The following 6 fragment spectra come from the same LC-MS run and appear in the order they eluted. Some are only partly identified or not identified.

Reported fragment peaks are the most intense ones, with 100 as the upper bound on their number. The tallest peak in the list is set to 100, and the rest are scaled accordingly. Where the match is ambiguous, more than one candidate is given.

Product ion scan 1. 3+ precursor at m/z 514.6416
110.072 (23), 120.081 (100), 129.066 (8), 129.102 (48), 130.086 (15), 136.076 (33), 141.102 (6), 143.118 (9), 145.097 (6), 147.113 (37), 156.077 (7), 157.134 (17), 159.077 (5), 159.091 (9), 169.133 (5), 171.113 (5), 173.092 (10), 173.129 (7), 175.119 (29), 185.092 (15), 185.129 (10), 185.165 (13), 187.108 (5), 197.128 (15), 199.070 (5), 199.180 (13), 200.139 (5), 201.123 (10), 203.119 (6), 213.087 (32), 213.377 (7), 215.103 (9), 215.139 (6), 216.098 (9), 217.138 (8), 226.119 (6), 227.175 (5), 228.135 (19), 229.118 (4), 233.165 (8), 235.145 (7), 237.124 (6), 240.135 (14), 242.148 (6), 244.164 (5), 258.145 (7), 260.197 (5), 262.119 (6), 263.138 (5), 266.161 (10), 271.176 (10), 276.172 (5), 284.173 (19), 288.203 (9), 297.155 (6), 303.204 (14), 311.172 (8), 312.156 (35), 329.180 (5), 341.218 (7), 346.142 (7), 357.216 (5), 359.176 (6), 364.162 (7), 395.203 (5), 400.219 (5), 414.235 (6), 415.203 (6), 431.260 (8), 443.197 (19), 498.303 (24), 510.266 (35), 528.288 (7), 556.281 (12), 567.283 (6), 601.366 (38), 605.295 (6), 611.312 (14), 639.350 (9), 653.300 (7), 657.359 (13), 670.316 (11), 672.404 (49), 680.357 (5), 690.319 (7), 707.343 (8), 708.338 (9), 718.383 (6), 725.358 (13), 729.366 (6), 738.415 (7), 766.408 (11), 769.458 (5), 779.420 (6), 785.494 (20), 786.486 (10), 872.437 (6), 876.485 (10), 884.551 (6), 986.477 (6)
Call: GSIVQTAVIAGIQGVK selected as M+1
Confidence: very high
Theoretical neutral mass: 1539.8984 Da
Bonds covered: 9 of 15
Residues the ladder does not order: G1-I3, Q5-A7, G11-I12, G14-V15
Marked peaks: 672.404 (y7); 129.102 (y1-H2O); 601.366 (y6); 147.113 (y1); 785.494 (y8); 130.086 (y1-NH3); 303.204 (y3); 240.135 (b3-H2O); 657.359 (b7); 639.350 (b7-H2O); 431.260 (y4); 311.172 (internal VQT-H2O); 738.415 (b8-H2O); 258.145 (b3); 341.218 (internal IVQ); 242.148 (internal IAG); 884.551 (y9); 414.235 (y4-NH3); 357.216 (b4); 329.180 (internal VQT); 400.219 (internal VQTA)

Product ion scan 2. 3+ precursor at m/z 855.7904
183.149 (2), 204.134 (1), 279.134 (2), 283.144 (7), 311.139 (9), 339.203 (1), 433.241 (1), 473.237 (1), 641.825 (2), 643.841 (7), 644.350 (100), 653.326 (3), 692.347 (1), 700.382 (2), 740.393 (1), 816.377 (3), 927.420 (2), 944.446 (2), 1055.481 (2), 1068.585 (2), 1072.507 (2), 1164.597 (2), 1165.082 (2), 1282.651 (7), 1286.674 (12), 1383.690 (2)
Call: WKNVLLENAITPIQQYGYTQGK selected as M+1
Confidence: high
Theoretical neutral mass: 2563.3435 Da
Bonds covered: 8 of 21
Residues the ladder does not order: W1-A9, P12-I13, Q15-Y16, G17-Y18, T19-Q20, G21-K22
Marked peaks: 1282.651 (y11); 653.326 (y6); 641.825 (y11²⁺); 1383.690 (y12); 1072.507 (y9); 944.446 (y8); 1055.481 (y9-NH3); 1068.585 (b9); 927.420 (y8-NH3); 433.241 (y4); 204.134 (y2); 692.347 (y12²⁺)

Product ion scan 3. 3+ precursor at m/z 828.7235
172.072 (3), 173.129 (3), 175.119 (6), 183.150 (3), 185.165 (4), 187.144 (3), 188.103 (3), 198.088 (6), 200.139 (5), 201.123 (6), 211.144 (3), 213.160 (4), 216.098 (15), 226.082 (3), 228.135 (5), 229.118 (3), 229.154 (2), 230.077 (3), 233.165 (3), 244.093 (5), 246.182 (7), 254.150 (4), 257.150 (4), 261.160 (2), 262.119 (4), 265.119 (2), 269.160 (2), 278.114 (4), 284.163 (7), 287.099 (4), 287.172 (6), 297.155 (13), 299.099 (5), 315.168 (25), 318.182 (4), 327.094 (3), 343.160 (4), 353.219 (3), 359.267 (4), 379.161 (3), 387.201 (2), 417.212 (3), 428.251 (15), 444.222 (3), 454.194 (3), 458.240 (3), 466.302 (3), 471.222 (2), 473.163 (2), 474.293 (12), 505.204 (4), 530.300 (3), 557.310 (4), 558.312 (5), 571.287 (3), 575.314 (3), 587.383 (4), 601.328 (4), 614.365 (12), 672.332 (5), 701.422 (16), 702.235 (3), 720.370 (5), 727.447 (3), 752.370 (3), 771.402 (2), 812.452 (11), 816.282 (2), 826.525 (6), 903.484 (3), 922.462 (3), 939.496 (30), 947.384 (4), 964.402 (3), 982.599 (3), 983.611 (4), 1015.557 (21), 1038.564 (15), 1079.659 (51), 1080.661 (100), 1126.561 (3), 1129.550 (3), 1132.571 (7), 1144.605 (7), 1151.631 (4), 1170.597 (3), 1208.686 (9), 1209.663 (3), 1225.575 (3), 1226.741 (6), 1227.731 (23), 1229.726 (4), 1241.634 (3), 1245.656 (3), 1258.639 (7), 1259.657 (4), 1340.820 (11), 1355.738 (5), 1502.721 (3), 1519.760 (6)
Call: GNN[Deamidated]GETYNIGGFNEWQNIDLVK selected as M+1
Confidence: high
Also possible: GN[Deamidated]NGETYNIGGFNEWQNIDLVK selected as M+1 (very low)
Theoretical neutral mass: 2482.1401 Da
Bonds covered: 12 of 21
Residues the ladder does not order: G1-N2, G4-E5, T6-I9, G10-F12, W15-Q16, V21-K22
Marked peaks for the first candidate: 1015.557 (y8); 701.422 (y6); 474.293 (y4); 812.452 (y7-NH3); 246.182 (y2); 1144.605 (y9); 1258.639 (y10); 1519.760 (y13); 359.267 (y3); 587.383 (y5); 287.099 (b3); 947.384 (b9-NH3); 964.402 (b9); 172.072 (b2); 327.094 (b4-NH3); 1502.721 (y13-NH3); 229.154 (y2-NH3); 473.163 (b5)

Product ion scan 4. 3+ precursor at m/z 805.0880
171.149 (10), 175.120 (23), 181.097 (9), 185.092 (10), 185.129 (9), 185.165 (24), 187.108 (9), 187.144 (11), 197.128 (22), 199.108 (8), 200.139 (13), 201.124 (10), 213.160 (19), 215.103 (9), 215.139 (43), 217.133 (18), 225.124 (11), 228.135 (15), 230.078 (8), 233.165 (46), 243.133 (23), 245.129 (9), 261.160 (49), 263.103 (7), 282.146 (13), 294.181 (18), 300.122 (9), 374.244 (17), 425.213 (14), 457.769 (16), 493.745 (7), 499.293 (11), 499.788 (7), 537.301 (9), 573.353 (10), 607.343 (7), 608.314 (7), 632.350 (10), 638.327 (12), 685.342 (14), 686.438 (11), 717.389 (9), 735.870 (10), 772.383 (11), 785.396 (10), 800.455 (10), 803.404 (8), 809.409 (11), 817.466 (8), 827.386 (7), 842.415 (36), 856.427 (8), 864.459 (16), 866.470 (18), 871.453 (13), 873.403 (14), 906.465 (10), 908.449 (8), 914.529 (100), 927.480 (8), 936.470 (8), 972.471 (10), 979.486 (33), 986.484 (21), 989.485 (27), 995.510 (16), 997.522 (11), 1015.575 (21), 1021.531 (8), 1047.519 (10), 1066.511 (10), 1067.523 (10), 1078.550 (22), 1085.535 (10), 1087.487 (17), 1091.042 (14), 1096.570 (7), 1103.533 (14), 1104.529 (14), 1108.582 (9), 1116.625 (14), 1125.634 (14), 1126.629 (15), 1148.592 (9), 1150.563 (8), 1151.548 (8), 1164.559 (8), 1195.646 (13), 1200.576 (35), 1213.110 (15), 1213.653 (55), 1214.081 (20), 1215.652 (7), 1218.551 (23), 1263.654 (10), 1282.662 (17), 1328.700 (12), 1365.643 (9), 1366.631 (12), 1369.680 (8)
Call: INGKTEQ[Deamidated]VDVDPTTPMLWVLR
Confidence: low
Also possible: IN[Deamidated]GKTEQVDVDPTTPMLWVLR (very low)
The peaks do not settle the modification site.
Marked peaks for the first candidate: 914.529 (y7); 1200.576 (b11); 175.120 (y1); 1015.575 (y8); 986.484 (b9); 457.769 (y7²⁺); 228.135 (b2); 1116.625 (y9); 200.139 (a2); 871.453 (b8); 1328.700 (y11); 499.293 (y8-H2O²⁺); 772.383 (b7); 686.438 (y5); 1067.523 (b10-H2O); 1085.535 (b10); 573.353 (y4); 800.455 (y6-NH3); 817.466 (y6); 499.788 (y8-NH3²⁺); 607.343 (y10²⁺); 493.745 (b9²⁺)

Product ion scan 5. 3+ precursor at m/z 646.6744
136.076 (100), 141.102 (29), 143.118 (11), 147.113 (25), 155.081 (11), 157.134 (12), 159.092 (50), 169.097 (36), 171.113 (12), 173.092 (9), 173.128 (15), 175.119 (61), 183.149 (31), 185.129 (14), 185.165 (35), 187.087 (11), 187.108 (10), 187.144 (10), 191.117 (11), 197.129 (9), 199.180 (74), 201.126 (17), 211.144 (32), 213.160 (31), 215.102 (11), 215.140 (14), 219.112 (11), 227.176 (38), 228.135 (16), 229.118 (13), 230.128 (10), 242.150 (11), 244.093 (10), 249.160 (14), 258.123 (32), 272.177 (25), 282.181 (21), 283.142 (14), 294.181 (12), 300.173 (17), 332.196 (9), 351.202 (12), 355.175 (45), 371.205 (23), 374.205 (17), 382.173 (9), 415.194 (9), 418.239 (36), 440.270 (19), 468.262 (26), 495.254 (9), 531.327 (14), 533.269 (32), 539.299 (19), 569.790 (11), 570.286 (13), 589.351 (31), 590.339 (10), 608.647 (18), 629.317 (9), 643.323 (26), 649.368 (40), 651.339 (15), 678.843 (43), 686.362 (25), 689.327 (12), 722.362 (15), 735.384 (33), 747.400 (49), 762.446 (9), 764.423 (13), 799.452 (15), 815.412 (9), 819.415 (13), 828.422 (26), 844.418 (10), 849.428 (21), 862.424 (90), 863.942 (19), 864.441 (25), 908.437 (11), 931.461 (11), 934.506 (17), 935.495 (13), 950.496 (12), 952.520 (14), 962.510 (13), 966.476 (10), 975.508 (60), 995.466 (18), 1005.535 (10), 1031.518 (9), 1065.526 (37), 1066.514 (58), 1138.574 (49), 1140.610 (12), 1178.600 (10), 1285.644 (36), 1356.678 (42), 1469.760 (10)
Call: LPAWIAFYIDTLDKDR selected as M+1
Confidence: very high
Theoretical neutral mass: 1936.0094 Da
Bonds covered: 13 of 15
Residues the ladder does not order: T11-L12, K14-D15
Marked peaks: 136.076 (Imm-Y); 862.424 (y7); 175.119 (y1); 975.508 (y8); 159.092 (Imm-W); 1138.574 (y9); 747.400 (y6); 355.175 (internal PAW); 678.843 (y11²⁺); 1356.678 (y11); 1285.644 (y10); 169.097 (internal PA); 418.239 (y3); 735.384 (y12²⁺); 211.144 (b2); 258.123 (internal AW); 533.269 (y4); 183.149 (a2); 141.102 (internal PA-CO); 643.323 (y10²⁺); 828.422 (y13²⁺); 468.262 (b4); 272.177 (internal WI-CO); 686.362 (internal PAWIAF); 864.441 (y14²⁺ M+1); 371.205 (internal AWI); 282.181 (b3); 539.299 (internal PAWIA); 863.942 (y14²⁺); 608.647 (y15³⁺); 374.205 (y6²⁺); 300.173 (internal WI); 799.452 (b7); 215.140 (internal TL); 185.129 (internal IA); 229.118 (internal ID); 819.415 (y13-H2O²⁺); 962.510 (b8); 157.134 (internal IA-CO); 569.790 (y9²⁺); 219.112 (internal AF); 191.117 (internal AF-CO); 1469.760 (y12); 187.144 (internal TL-CO); 844.418 (y7-H2O); 230.128 (internal AW-CO); 382.173 (internal AFY); 629.317 (y5-NH3); 332.196 (internal IAF); 197.129 (internal TL-H2O)

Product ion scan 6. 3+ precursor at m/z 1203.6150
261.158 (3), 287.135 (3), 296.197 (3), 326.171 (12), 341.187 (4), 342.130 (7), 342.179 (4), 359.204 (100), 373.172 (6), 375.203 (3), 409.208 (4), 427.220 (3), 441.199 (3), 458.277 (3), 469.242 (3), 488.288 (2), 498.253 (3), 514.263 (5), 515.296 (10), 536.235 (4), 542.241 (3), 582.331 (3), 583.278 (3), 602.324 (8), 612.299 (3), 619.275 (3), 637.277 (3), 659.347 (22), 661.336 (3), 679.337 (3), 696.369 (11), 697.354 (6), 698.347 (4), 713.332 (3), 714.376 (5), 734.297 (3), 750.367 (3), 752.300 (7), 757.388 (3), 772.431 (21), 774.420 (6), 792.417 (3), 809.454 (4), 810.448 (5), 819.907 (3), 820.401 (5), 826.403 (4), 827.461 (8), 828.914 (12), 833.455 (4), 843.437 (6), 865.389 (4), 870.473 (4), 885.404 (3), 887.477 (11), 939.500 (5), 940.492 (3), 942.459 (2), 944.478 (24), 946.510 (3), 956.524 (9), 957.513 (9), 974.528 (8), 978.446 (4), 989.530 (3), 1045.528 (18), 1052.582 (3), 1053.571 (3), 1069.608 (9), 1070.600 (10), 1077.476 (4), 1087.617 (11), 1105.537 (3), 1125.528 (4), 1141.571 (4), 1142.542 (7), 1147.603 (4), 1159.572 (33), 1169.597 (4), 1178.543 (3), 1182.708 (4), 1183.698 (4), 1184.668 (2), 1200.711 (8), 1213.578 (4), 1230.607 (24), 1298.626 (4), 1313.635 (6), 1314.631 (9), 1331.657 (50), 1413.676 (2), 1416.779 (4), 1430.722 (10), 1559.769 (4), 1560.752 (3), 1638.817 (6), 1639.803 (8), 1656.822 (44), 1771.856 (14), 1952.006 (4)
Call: LSITGQNLFLITDYSGLDPEVTANTGDLGSGVPSR selected as M+1
Confidence: very high
Theoretical neutral mass: 3606.8053 Da
Bonds covered: 21 of 34
Residues the ladder does not order: L1-N7, T12-D13, Y14-L17, G26-D27, P33-R35
Marked peaks: 359.204 (y3); 1331.657 (y14); 1656.822 (y17); 1159.572 (y12); 944.478 (y10); 1230.607 (y13); 659.347 (y7); 772.431 (y8); 1045.528 (y11); 1771.856 (y18); 828.914 (y17²⁺); 326.171 (internal LDP); 1087.617 (b10); 696.369 (b7-H2O); 515.296 (y5); 1430.722 (y15); 1070.600 (b10-NH3); 1314.631 (y14-NH3); 956.524 (b9-H2O); 1069.608 (b10-H2O); 957.513 (b9-NH3); 602.324 (y6); 974.528 (b9); 827.461 (b8); 1639.803 (y17-NH3); 1200.711 (b11); 1142.542 (y12-NH3); 342.130 (internal DPE); 1313.635 (y14-H2O); 697.354 (b7-NH3); 1638.817 (y17-H2O); 373.172 (internal SGLD); 714.376 (b7); 514.263 (y11-H2O²⁺); 820.401 (y17-NH3²⁺); 342.179 (y3-NH3); 809.454 (b8-H2O); 1213.578 (y13-NH3); 1952.006 (b18); 1559.769 (y16); 1141.571 (y12-H2O); 1416.779 (b13); 427.220 (internal PEVT); 261.158 (internal LF); 819.907 (y17-H2O²⁺); 582.331 (b6-H2O); 458.277 (y4); 287.135 (internal TGQ); 498.253 (internal PEVTA); 296.197 (b3-H2O); 612.299 (internal PEVTAN); 441.199 (internal DPEV); 375.203 (internal NLF); 488.288 (internal NLFL)

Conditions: The biological material was derived from Maribacter sp. MAR_2009_72. The sample: strain: MAR_2009_72 (DSM 29384); material: cells; medium: HaHa_100V with 0.3 g/L casamino acids; treatment: galactose; dose: 2 g/L; time: harvest at OD600 0.25. For digestion, trypsin was used. Acquired on Q Exactive HF with HCD.